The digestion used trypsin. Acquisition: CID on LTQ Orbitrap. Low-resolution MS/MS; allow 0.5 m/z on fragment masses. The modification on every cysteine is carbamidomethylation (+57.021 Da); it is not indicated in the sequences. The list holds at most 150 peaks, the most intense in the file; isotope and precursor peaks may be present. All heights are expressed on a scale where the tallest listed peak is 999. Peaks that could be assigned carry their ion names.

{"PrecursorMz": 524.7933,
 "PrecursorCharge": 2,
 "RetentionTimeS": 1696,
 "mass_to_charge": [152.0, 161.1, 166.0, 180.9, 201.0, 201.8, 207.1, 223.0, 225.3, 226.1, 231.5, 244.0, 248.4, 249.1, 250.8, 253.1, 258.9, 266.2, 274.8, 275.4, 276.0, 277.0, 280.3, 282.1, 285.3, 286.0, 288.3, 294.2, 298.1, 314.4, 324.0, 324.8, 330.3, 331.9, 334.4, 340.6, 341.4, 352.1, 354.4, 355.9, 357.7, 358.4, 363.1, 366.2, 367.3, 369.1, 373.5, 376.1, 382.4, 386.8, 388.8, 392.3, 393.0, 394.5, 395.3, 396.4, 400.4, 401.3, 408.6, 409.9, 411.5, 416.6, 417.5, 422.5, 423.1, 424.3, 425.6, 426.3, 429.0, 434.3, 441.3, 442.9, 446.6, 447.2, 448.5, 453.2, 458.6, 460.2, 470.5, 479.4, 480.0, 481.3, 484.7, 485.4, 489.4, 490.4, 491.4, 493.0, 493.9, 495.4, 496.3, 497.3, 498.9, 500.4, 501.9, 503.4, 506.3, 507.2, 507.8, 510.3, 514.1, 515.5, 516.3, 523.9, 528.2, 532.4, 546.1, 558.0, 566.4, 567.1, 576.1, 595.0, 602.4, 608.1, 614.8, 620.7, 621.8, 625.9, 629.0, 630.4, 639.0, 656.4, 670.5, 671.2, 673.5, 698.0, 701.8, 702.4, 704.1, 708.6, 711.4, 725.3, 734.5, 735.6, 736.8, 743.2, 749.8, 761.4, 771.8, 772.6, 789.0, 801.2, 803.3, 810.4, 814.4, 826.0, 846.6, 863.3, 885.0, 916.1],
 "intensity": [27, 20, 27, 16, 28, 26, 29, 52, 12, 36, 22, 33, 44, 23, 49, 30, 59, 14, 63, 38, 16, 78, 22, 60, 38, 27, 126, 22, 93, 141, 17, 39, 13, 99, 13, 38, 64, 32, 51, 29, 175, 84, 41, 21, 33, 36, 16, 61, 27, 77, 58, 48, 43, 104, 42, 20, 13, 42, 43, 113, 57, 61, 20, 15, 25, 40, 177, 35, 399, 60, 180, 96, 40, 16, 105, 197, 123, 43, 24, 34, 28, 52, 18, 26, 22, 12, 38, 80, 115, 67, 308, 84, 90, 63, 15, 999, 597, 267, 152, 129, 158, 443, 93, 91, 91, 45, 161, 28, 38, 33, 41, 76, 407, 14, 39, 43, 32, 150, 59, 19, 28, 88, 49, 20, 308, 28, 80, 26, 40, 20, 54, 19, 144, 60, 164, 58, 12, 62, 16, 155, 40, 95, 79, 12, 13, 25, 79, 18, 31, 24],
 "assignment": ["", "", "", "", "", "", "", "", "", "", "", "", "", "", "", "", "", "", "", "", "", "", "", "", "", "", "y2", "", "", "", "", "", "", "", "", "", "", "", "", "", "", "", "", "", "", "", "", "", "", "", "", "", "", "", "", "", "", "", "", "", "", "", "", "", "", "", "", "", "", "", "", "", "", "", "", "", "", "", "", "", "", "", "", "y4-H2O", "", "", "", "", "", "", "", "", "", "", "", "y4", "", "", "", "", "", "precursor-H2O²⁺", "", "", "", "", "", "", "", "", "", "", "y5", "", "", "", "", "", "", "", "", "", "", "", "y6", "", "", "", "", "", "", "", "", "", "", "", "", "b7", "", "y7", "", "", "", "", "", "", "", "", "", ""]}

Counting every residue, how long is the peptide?
The peptide has 9 residues.

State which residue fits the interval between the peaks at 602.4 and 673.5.
The residue mass of alanine (A) is 71.0, which matches the gap of 71.1.

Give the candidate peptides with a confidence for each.
EFVAVSQLR
Confidence: almost certain